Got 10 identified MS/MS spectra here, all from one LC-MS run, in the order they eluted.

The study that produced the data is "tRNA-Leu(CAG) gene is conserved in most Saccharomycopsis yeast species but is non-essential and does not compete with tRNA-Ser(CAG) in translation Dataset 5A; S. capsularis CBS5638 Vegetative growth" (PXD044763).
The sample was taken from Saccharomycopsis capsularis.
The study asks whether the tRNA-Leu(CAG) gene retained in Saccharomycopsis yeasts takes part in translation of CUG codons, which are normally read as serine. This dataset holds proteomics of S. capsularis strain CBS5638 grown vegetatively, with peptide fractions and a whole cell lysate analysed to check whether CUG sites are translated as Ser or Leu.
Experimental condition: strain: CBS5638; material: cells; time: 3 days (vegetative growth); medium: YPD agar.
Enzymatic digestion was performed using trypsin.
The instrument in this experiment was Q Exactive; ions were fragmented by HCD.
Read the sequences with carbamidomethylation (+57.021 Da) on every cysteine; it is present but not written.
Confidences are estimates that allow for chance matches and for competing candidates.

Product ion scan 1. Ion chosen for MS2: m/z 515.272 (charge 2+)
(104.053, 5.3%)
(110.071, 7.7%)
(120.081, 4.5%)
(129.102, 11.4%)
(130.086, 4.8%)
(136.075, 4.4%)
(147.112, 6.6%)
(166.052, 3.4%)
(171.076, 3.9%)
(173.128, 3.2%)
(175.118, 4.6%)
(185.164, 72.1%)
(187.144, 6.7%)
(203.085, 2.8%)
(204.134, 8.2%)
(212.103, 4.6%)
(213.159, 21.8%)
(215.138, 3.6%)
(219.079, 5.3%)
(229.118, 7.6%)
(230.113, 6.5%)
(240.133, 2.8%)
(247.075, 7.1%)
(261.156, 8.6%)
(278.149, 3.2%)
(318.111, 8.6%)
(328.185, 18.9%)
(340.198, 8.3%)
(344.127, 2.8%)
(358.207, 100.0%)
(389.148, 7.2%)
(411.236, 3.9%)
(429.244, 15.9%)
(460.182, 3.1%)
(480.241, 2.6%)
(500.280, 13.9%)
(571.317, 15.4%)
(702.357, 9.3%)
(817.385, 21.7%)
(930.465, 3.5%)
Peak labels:
ion	m/z
y1	147.112
y2	204.134
y3	261.156
y4	358.207
y5	429.244
y6	500.280
y7	571.317
y8	702.357
y9	817.385
y10	930.465
b2	213.159
b3	328.185
y1-H2O	129.102
y1-NH3	130.086
y4-H2O	340.198
a2	185.164
MA internal	203.085
PGG internal	212.103
DM-CO internal	219.079
LD internal	229.118
AAP internal	240.133
DM internal	247.075
DMA internal	318.111
DMAA internal	389.148
M immonium	104.053
Best match: VLDMAAAPGGK (prob. 0.99)
Formula: C44H76N12O14S

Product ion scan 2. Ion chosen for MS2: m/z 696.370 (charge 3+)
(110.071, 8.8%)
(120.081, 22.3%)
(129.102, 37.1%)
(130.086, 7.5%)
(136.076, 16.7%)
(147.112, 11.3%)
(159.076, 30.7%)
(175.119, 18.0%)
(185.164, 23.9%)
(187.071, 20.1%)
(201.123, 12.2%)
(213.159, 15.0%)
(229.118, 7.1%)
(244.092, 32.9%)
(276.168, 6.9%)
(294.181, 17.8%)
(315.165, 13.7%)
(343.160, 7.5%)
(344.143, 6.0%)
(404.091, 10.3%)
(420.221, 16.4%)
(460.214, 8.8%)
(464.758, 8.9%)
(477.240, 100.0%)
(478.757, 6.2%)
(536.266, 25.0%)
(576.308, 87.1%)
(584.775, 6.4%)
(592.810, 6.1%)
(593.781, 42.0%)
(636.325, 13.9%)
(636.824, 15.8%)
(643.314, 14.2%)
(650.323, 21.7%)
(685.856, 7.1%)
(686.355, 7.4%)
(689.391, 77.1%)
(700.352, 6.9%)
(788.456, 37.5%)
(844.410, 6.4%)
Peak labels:
ion	m/z
y1	175.119
y2	276.168
y4	420.221
y5	477.240
y6	576.308
y7	689.391
y8	788.456
b2	187.071
b3	244.092
b4	343.160
b9²⁺	478.757
b10²⁺	536.266
b11²⁺	593.781
b12²⁺	650.323
y5-NH3	460.214
b11-H2O²⁺	584.775
a2	159.076
a4	315.165
IV-CO internal	185.164
ID-CO internal	201.123
IV internal	213.159
ID internal	229.118
IDD internal	344.143
Best match: DAGVKKDEIDDIVLVGGSTR (prob. 0.99)
Formula: C88H151N25O33

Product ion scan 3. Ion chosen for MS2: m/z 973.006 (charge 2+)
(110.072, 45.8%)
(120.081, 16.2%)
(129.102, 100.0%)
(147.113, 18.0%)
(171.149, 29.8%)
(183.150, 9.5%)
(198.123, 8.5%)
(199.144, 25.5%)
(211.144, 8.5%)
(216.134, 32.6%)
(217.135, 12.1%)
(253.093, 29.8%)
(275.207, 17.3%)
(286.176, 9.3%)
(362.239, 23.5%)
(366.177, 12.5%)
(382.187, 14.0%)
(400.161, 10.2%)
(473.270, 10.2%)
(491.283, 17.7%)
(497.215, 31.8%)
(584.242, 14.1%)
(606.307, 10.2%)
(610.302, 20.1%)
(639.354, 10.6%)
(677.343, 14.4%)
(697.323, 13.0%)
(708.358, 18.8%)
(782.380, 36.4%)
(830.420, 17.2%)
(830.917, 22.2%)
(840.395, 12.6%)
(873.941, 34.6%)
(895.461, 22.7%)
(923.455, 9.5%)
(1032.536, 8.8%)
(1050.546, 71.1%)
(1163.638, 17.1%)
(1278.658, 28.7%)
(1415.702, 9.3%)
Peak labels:
ion	m/z
y1	147.113
y2	275.207
y3	362.239
y4	491.283
y5	606.307
y6	677.343
y7	840.395
y9	1050.546
y10	1163.638
y11	1278.658
y12	1415.702
y12²⁺	708.358
y14²⁺	830.420
y15²⁺	873.941
y16²⁺	923.455
b2	199.144
b3	286.176
b7	782.380
b8	895.461
y1-H2O	129.102
y4-H2O	473.270
y9-H2O	1032.536
a2	171.149
IP-CO internal	183.150
SK-H2O internal	198.123
IP internal	211.144
SK internal	216.134
HD internal	253.093
HDI internal	366.177
PFH internal	382.187
FHD internal	400.161
PFHD internal	497.215
H immonium	110.072
F immonium	120.081
y14²⁺ 13C	830.917
Best match: VVSPFHDIPLYADESKK (prob. 0.99)
Formula: C90H137N21O27

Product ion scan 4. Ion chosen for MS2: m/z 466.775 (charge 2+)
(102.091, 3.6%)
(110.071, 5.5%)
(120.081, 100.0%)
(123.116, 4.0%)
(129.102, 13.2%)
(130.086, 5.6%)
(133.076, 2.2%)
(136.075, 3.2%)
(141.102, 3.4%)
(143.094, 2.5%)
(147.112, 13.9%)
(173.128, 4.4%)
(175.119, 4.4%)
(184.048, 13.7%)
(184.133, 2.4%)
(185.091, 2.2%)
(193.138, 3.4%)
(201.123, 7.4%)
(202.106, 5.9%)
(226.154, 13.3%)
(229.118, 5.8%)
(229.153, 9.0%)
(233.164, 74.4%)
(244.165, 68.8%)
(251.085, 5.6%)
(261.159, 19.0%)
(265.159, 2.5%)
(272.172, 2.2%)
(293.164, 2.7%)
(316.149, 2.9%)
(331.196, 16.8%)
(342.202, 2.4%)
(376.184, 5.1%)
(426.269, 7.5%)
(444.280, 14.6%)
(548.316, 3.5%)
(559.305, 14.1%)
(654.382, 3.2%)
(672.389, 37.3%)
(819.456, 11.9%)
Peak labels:
ion	m/z
y1	147.112
y2	244.165
y3	331.196
y4	444.280
y6	672.389
y7	819.456
b2	261.159
b3	376.184
y1-H2O	129.102
y1-NH3	130.086
y2-H2O	226.154
y4-H2O	426.269
y6-H2O	654.382
a2	233.164
IS-CO internal	173.128
SP internal	185.091
IS internal	201.123
DL internal	229.118
DLI internal	342.202
F immonium	120.081
Best match: LFDLISPK (prob. 0.99)
Formula: C45H73N9O12

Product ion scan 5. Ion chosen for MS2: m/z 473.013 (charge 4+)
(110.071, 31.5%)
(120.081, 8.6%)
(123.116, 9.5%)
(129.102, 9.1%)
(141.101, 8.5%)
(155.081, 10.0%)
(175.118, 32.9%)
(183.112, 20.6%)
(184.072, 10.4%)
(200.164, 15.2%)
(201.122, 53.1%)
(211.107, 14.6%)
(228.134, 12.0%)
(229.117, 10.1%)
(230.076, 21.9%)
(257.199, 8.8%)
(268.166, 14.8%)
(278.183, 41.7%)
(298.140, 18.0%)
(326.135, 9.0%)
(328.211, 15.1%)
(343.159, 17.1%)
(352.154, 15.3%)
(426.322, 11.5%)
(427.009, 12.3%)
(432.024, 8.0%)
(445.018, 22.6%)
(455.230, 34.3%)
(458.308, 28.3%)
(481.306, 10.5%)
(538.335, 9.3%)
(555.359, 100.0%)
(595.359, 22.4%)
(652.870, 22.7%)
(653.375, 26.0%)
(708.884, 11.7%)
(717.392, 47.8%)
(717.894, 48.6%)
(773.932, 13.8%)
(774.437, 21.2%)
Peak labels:
ion	m/z
y1	175.118
y4	458.308
y5	555.359
y5²⁺	278.183
y8²⁺	481.306
y10²⁺	595.359
y11²⁺	652.870
y12²⁺	717.392
y13²⁺	773.932
b2	228.134
b3	343.159
y5-NH3	538.335
y12-NH3²⁺	708.884
b2-NH3	211.107
b3-NH3	326.135
PG internal	155.081
DI-CO internal	201.122
DI internal	229.117
ND internal	230.076
LPG internal	268.166
H immonium	110.071
y11²⁺ 13C	653.375
y12²⁺ 13C	717.894
y13²⁺ 13C	774.437
Best match: LNDIEDVERHLPGLLR (prob. 0.99)
Formula: C82H137N25O26

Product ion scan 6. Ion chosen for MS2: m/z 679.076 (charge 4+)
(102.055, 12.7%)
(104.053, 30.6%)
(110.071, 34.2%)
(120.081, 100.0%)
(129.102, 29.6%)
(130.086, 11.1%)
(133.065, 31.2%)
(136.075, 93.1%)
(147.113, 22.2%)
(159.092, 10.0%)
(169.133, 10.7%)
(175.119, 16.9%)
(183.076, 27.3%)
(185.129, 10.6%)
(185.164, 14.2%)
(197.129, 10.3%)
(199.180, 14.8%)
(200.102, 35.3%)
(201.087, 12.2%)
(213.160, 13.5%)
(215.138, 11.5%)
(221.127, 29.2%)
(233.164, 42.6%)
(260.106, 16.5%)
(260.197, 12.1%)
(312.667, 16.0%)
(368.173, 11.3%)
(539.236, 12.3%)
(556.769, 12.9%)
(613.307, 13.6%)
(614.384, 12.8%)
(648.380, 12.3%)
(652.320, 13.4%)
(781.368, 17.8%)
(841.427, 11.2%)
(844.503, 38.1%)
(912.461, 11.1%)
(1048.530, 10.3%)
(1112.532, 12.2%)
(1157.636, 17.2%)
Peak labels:
ion	m/z
y1	175.119
y6	841.427
y7	912.461
y9	1112.532
y9²⁺	556.769
y10²⁺	613.307
b3	368.173
b5	539.236
b6	652.320
b7	781.368
y9-CH4SO	1048.530
E immonium	102.055
M immonium	104.053
H immonium	110.071
Y immonium	136.075
Best match: MVHNGIEYGDMQLIAEAYDIM(+15.99)KR (prob. 0.90)
Formula: C117H185N31O37S3

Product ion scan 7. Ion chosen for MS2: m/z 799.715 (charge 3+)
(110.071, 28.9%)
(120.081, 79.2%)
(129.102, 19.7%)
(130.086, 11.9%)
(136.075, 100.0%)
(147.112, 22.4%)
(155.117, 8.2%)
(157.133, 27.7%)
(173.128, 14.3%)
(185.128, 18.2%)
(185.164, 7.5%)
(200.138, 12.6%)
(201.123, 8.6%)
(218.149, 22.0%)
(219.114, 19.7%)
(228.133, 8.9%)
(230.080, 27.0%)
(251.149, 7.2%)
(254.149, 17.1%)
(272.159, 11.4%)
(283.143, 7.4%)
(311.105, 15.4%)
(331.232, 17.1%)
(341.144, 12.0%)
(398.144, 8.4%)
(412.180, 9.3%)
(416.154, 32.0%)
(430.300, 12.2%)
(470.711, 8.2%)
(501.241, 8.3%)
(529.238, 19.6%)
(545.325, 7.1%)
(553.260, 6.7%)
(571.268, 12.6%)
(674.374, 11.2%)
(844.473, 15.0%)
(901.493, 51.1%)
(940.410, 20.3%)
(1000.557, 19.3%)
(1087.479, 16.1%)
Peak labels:
ion	m/z
y1	147.112
y2	218.149
y3	331.232
y4	430.300
y5	545.325
y6	674.374
y8	844.473
y9	901.493
y10	1000.557
b3	416.154
b4	529.238
b8	940.410
b8²⁺	470.711
b9	1087.479
y1-H2O	129.102
y1-NH3	130.086
y2-H2O	200.138
y2-NH3	201.123
b3-H2O	398.144
a4	501.241
LA-CO internal	157.133
LA internal	185.128
GGI internal	228.133
HL internal	251.149
YM(+15.99) internal	311.105
PEN internal	341.144
PENA internal	412.180
H immonium	110.071
F immonium	120.081
Y immonium	136.075
Best match: YDHLPENAFYM(+15.99)VGGIEDVLAK (prob. 0.99)
Formula: C109H161N25O34S

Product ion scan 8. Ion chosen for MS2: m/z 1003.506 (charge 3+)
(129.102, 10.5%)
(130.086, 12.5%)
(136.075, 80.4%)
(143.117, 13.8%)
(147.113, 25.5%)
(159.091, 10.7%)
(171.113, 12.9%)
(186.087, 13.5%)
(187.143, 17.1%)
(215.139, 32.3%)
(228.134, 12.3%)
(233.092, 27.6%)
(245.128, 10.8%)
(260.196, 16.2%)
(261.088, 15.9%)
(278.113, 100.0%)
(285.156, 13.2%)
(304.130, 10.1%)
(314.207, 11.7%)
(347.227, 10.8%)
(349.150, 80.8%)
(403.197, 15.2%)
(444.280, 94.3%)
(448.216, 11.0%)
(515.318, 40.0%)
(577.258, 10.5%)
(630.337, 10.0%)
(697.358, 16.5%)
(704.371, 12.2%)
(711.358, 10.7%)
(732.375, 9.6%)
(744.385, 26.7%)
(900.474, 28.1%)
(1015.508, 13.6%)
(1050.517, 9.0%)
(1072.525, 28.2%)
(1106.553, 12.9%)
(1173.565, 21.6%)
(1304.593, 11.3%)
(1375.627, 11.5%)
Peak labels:
ion	m/z
y1	147.113
y2	260.196
y3	347.227
y4	444.280
y5	515.318
y6	630.337
y7	744.385
y9	900.474
y10	1015.508
y11	1072.525
y12	1173.565
b2	278.113
b3	349.150
b4	448.216
b5	577.258
b12²⁺	711.358
y1-H2O	129.102
y1-NH3	130.086
b2-NH3	261.088
AV-CO internal	143.117
AV internal	171.113
NA internal	186.087
MT internal	233.092
NAV internal	285.156
AMT internal	304.130
VAMT internal	403.197
Y immonium	136.075
Best match: YNAVEILQNRGYLVAMTGDGVNDAPSLK (prob. 0.99)
Formula: C131H210N36O43S

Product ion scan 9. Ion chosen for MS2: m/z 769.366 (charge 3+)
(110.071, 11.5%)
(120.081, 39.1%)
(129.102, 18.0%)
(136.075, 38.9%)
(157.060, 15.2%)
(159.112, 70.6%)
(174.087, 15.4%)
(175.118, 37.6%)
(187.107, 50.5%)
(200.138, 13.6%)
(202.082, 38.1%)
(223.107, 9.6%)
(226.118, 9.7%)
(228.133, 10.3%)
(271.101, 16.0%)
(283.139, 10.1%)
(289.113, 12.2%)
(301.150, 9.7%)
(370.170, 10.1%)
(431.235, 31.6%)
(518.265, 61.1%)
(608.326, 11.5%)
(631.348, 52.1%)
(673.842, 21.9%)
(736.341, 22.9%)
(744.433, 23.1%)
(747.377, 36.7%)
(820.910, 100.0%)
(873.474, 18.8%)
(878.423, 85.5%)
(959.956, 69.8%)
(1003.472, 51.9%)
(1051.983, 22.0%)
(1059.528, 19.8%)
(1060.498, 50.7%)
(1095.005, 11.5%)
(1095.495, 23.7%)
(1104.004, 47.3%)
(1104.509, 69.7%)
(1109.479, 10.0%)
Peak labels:
ion	m/z
y1	175.118
y4	431.235
y5	518.265
y6	631.348
y7	744.433
y8	873.474
y10	1059.528
y11²⁺	608.326
y12²⁺	673.842
y13²⁺	747.377
y14²⁺	820.910
y15²⁺	878.423
y16²⁺	959.956
y17²⁺	1003.472
y18²⁺	1060.498
y19²⁺	1104.004
y19³⁺	736.341
b2	187.107
b3	301.150
y18-NH3²⁺	1051.983
y19-H2O²⁺	1095.005
y19-NH3²⁺	1095.495
b3-H2O	283.139
b4-H2O	370.170
a2	159.112
SN-CO internal	174.087
SN internal	202.082
SNS-H2O internal	271.101
SNS internal	289.113
F immonium	120.081
Y immonium	136.075
y19²⁺ 13C	1104.509
Best match: VSNSYDFFMRGEEILSGAQR (prob. 0.99)
Formula: C100H152N28O33S

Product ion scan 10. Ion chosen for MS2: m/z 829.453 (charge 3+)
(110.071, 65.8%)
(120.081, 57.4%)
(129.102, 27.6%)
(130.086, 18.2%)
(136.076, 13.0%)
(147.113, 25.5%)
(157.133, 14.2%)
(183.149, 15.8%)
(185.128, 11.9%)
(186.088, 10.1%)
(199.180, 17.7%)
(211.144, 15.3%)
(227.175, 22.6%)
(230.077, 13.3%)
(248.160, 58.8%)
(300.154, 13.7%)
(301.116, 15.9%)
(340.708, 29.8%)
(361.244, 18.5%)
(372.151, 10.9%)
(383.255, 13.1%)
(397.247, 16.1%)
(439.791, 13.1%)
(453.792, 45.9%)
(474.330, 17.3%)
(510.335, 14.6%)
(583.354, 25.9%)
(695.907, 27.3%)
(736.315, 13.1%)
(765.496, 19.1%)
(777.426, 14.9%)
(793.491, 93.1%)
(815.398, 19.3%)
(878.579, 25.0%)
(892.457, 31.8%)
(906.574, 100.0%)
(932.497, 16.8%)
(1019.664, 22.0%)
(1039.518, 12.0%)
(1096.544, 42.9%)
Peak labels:
ion	m/z
y1	147.113
y2	248.160
y3	361.244
y4	474.330
y7	777.426
y8	892.457
y9	1039.518
y10	1096.544
b2	185.128
b5	583.354
b6²⁺	340.708
b7	793.491
b7²⁺	397.247
b8	906.574
b8²⁺	453.792
b9	1019.664
b9²⁺	510.335
b13²⁺	695.907
y1-H2O	129.102
y1-NH3	130.086
a2	157.133
a7	765.496
a8	878.579
LP-CO internal	183.149
NA internal	186.088
II-CO internal	199.180
LP internal	211.144
II internal	227.175
DN internal	230.077
LAD internal	300.154
ADN internal	301.116
ADNA internal	372.151
F immonium	120.081
Best match: ALRELPIILADNAGFDSSELITK (prob. 0.99)
Formula: C111H184N28O36